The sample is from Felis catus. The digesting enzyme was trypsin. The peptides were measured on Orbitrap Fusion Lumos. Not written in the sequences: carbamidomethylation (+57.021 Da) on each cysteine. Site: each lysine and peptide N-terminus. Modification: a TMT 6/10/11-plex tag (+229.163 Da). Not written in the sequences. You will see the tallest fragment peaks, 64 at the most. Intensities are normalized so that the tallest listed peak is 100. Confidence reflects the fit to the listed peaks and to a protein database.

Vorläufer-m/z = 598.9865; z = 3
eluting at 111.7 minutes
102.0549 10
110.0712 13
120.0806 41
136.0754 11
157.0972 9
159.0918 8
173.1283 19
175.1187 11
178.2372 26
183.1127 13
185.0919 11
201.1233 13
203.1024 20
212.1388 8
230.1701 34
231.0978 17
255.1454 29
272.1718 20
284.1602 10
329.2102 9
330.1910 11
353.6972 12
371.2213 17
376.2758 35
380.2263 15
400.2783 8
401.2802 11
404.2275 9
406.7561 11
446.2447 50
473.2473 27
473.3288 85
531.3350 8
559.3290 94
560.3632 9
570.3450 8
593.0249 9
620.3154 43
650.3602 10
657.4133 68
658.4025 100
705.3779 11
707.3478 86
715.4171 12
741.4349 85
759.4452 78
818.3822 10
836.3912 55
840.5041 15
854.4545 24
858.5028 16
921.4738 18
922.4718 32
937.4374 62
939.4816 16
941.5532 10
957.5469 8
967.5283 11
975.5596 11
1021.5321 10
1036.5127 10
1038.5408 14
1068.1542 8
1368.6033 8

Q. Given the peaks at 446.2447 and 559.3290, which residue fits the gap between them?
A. Spacing 113.0843 -> leucine or isoleucine (L/I), residue mass 113.0841.

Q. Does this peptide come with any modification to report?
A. No, none.

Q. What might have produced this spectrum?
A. SELVTVTESFSNPR, probability 0.99

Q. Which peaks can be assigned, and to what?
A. 102.0549 (Imm-E), 120.0806 (Imm-F), 173.1283 (internal VT-CO), 175.1187 (y1), 183.1127 (internal VT-H2O), 201.1233 (internal VT), 203.1024 (internal TE-CO), 230.1701 (cleaved tag), 231.0978 (internal TE), 255.1454 (y2-NH3), 272.1718 (y2), 446.2447 (b2), 473.2473 (y4), 531.3350 (a3), 559.3290 (b3), 620.3154 (y5), 658.4025 (b4), 707.3478 (y6), 741.4349 (b5-H2O), 759.4452 (b5), 818.3822 (y7-H2O), 836.3912 (y7), 840.5041 (b6-H2O), 937.4374 (y8), 941.5532 (b7-H2O), 1036.5127 (y9)

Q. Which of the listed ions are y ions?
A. y1, y2, y4, y5, y6, y7, y8 and y9.

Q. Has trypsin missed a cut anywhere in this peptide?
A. No, none.